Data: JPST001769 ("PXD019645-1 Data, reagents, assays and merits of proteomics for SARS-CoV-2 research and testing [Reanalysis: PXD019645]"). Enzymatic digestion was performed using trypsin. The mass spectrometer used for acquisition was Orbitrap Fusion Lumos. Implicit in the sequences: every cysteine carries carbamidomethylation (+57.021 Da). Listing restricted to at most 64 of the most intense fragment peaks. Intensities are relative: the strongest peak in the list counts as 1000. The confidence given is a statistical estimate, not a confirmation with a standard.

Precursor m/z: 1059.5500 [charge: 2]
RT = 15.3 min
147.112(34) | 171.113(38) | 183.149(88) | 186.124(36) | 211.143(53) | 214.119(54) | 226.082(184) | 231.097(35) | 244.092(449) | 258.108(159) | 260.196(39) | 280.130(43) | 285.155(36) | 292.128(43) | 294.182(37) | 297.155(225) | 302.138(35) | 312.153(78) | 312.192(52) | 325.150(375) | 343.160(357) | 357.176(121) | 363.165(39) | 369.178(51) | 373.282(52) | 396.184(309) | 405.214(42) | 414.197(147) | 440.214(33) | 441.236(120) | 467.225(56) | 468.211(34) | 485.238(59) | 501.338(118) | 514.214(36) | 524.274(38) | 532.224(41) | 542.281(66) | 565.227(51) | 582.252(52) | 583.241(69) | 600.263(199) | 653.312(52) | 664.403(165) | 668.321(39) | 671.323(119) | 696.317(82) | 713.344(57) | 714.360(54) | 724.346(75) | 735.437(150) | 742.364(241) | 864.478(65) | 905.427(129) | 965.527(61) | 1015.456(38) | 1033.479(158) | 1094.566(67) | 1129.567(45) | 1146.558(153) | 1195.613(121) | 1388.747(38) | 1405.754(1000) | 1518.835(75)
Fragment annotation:
y1: 147.112
internal VA: 171.113
internal IP-CO: 183.149
internal NV-CO: 186.124
internal IP: 211.143
internal NV: 214.119
b2-H2O: 226.082
internal TE: 231.097
b2: 244.092
internal AAD: 258.108
y2: 260.196
internal NVA: 285.155
internal YQ: 292.128
internal PIT-H2O: 294.182
internal PIT: 312.192
b3-H2O: 325.150
b3: 343.160
internal VAAD: 357.176
internal AYQ: 363.165
y3: 373.282
b4-H2O: 396.184
internal YQL: 405.214
b4: 414.197
internal PITE: 441.236
b5-H2O: 467.225
b5-NH3: 468.211
b5: 485.238
y4: 501.338
internal PITET: 542.281
b6-H2O: 582.252
b6: 600.263
y5: 664.403
internal PITETE: 671.323
b7-NH3: 696.317
b7: 713.344
y6: 735.437
y7: 864.478
y8: 965.527
y9: 1094.566
y10: 1195.613
y12: 1405.754
y13: 1518.835
Peptide: ENVAADIPITETEAYQLLK
Posterior probability: 99%
Molecular formula: C94H152N22O33
Precursor error: -1.8 ppm
Intensity explained: 76%